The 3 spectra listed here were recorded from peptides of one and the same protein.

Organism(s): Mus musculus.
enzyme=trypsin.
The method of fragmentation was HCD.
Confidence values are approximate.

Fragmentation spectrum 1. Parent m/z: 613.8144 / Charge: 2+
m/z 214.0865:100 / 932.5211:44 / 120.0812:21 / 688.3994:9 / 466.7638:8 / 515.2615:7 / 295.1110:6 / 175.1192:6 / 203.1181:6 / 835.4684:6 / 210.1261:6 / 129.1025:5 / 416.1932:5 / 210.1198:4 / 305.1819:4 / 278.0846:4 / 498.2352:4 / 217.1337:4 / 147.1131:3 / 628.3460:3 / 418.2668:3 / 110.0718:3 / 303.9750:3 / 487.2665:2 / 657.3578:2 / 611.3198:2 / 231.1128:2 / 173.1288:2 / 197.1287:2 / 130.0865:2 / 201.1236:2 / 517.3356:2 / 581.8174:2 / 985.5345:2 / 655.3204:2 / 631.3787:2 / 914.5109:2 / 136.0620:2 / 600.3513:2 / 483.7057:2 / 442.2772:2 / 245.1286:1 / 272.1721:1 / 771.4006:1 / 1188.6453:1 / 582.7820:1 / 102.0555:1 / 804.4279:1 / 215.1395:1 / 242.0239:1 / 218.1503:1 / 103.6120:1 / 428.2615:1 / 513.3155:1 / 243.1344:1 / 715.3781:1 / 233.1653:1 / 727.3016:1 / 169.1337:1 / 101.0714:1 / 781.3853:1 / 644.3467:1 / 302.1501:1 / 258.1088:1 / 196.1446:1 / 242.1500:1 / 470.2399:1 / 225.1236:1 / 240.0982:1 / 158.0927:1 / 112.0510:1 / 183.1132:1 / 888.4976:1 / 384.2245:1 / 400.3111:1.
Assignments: 120.0812: imm. F, 129.1025: y1-H2O, 130.0865: y1-NH3, 147.1131: y1, 201.1236: y2-NH3, 218.1503: y2, 231.1128: b2-CH4SO, 295.1110: b2, 302.1501: internal-PFG, 305.1819: y3, 384.2245: internal-GNVI, 416.1932: internal-PFGN, 418.2668: y4, 466.7638: y9^2+, 515.2615: internal-PFGNV, 517.3356: y5, 581.8174: parent-CH4SO^2+, 628.3460: internal-PFGNVI, 631.3787: y6, 688.3994: y7, 835.4684: y8, 914.5109: y9-H2O, 932.5211: y9
Ranked matches:
* FM(ox)PFGNVISAK - 99%

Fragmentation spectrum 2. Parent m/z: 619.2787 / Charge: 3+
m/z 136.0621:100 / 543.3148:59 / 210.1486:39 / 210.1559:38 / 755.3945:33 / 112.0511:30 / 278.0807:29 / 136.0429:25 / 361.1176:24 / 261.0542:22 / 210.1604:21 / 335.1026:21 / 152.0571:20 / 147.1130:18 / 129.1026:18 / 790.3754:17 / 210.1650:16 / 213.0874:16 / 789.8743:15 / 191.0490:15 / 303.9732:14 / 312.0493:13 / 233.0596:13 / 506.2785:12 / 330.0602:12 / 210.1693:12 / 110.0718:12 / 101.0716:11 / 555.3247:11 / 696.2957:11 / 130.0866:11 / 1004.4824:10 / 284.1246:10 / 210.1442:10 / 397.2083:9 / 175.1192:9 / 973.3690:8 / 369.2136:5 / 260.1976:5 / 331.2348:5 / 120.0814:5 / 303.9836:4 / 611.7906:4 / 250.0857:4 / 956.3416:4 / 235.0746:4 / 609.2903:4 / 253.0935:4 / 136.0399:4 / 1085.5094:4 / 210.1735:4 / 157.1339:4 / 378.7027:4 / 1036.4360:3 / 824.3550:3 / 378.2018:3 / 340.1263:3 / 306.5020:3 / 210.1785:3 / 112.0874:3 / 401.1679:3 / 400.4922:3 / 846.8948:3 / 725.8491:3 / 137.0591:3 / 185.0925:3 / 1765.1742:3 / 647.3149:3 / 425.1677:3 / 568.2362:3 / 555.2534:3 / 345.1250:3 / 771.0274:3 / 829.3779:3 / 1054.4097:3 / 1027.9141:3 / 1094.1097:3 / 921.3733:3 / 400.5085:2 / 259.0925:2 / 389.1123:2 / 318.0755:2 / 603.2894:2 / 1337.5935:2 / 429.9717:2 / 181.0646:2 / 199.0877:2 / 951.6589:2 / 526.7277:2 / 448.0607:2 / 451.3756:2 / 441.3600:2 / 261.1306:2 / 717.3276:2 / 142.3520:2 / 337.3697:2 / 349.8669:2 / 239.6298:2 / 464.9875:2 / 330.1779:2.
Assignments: 101.0716: imm. Q, 110.0718: imm. H, 129.1026: y1-H2O, 130.0866: y1-NH3, 136.0429: a1, 147.1130: y1, 250.0857: a2, 260.1976: y2, 261.0542: b2-NH3, 278.0807: b2, 284.1246: internal-PDA, 318.0755: b3-NH3, 331.2348: y3, 335.1026: b3, 340.1263: internal-DHS, 378.2018: y7^2+, 389.1123: b4-NH3, 397.2083: internal-PDAI, 425.1677: internal-PDPD, 543.3148: y5, 609.2903: internal-PDPDAI, 611.7906: y11^2+, 717.3276: y13-NH3^2+, 725.8491: y13^2+, 755.3945: y7, 789.8743: y15^2+, 790.3754: y15^2+ isotope, 846.8948: y16^2+, 956.3416: b9-NH3, 973.3690: b9, 1085.5094: y10, 1337.5935: y12
Ranked matches:
* M(diox)NGALDHSDQPDPDAIK - 90%

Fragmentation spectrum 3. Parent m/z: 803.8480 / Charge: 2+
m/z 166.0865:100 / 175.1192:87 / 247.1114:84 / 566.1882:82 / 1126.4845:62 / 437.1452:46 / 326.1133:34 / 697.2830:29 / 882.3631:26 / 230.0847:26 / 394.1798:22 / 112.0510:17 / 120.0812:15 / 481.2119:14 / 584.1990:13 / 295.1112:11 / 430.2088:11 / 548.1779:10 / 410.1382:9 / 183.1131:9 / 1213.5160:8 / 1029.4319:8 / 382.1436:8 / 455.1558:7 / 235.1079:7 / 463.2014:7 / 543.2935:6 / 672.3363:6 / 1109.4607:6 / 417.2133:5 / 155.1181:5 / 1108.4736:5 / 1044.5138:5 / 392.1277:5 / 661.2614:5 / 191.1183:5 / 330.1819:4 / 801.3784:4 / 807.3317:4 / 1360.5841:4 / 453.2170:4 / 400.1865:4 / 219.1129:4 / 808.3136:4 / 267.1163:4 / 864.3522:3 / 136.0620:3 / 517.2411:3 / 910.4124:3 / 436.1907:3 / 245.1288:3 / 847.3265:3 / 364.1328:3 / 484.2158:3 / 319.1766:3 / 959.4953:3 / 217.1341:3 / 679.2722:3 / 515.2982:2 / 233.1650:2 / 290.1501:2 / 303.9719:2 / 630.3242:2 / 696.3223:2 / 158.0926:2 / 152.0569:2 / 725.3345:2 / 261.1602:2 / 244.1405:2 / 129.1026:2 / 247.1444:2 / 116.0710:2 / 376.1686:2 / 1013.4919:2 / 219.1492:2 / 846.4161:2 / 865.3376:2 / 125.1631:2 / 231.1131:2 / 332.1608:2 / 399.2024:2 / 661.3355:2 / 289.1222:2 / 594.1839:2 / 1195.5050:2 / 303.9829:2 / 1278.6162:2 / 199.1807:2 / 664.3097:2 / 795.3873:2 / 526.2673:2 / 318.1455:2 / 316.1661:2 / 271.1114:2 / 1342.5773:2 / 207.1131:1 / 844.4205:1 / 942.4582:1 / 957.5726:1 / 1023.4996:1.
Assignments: 120.0812: imm. F, 158.0926: y1-NH3, 175.1192: y1, 183.1131: b2-CH4SO, 207.1131: internal-FS-CO, 217.1341: internal-PF-CO, 235.1079: internal-FS, 245.1288: internal-PF, 247.1114: b2, 267.1163: internal-M(ox)F-CO, 295.1112: internal-M(ox)F, 326.1133: y2, 330.1819: b3-CH4SO, 332.1608: internal-FSP, 364.1328: internal-M(ox)FS-H2O, 376.1686: b3-H2O, 382.1436: internal-M(ox)FS, 394.1798: b3, 417.2133: b4-CH4SO, 430.2088: internal-PFGQ, 437.1452: y3-H2O, 453.2170: a4, 455.1558: y3, 463.2014: b4-H2O, 481.2119: b4, 543.2935: internal-PFGQI, 566.1882: y4-H2O, 584.1990: y4, 661.3355: b6-CH4SO, 672.3363: internal-PFGQIE, 679.2722: y5-H2O, 697.2830: y5, 725.3345: b6, 807.3317: y6-H2O, 808.3136: y6-NH3, 846.4161: b8-CH4SO, 864.3522: y7-H2O, 865.3376: y7-NH3, 882.3631: y7, 910.4124: b8, 959.4953: b9-CH4SO, 1023.4996: b9, 1029.4319: y8, 1108.4736: y9-H2O, 1109.4607: y9-NH3, 1126.4845: y9, 1195.5050: y10-H2O, 1213.5160: y10, 1342.5773: y11-H2O, 1360.5841: y11
Ranked matches:
* VM(ox)FSPFGQIEEC(triox)R - 90%

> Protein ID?
CUGBP Elav-like family member 2 (Celf2, Q9Z0H4).

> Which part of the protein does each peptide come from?
MNGALDHSDQPDPDAIK (25-41), VMFSPFGQIEECR (150-162), FMPFGNVISAK (443-453).

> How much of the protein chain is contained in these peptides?
Coverage by residue: 41 of 508 (8%).